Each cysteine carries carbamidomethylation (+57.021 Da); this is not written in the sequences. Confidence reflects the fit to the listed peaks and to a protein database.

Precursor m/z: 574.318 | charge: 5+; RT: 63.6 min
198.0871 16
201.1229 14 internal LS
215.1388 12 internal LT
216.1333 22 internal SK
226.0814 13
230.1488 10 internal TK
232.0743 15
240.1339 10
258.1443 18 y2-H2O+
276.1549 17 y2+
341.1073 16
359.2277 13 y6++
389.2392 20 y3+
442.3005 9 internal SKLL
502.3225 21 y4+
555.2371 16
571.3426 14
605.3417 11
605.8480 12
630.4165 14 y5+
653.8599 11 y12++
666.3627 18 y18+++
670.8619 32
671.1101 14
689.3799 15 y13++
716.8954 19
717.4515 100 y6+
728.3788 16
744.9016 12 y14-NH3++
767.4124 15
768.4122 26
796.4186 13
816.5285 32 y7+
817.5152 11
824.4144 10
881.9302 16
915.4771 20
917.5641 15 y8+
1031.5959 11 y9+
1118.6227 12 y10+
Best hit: GIQNDLTKLSKYQASTSNTVSKLLEK via the M+1 peak
Match probability: 85%
Molecular formula: C124H212N34O43
Calculated monoisotopic mass: 2865.5448 Da
Backbone bonds with an ion: 12 of 25
Protein match: Caveolae-associated protein 2 (CAVIN2, O95810)
Location: 92-117
Species: Homo sapiens
Residues whose order the peaks leave open: G1-K8, L9-Q13, S15-T16, E25-K26

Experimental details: Origin (species): Homo sapiens. Proteolysis: trypsin. Fragmentation was done with HCD.